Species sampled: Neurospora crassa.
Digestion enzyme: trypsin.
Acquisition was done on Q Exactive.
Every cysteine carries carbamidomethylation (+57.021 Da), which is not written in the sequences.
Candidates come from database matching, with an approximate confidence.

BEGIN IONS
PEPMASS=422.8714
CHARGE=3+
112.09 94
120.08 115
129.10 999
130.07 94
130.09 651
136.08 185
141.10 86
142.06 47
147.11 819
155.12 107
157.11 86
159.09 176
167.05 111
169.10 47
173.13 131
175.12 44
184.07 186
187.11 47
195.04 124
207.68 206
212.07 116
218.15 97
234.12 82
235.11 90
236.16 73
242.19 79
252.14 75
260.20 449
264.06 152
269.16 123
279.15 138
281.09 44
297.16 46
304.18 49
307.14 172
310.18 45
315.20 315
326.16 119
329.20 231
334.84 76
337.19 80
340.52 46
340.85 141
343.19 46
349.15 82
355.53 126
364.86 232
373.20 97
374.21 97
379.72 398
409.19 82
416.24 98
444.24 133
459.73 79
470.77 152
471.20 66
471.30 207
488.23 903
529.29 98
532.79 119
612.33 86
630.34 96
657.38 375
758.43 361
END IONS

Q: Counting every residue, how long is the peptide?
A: 10 residues.

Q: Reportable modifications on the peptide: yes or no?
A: Yes, report phosphorylation on S3.

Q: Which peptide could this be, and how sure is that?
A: NNS(ph)LTWRPAK 99%

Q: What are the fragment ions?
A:
| m/z | ion |
|---|---|
| 112.09 | imm. R-NH3 |
| 129.10 | y1-H2O+ |
| 130.09 | y1-NH3+ |
| 147.11 | y1+ |
| 159.09 | imm. W |
| 212.07 | b2-NH3+ |
| 218.15 | y2+ |
| 236.16 | y4++ |
| 315.20 | y3+ |
| 329.20 | y5++ |
| 379.72 | y6++ |
| 470.77 | y8-H3PO4++ |
| 471.30 | y4+ |
| 657.38 | y5+ |
| 758.43 | y6+ |

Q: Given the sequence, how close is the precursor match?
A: Calculation gives m/z 422.8712, hence an error of +0.5 ppm.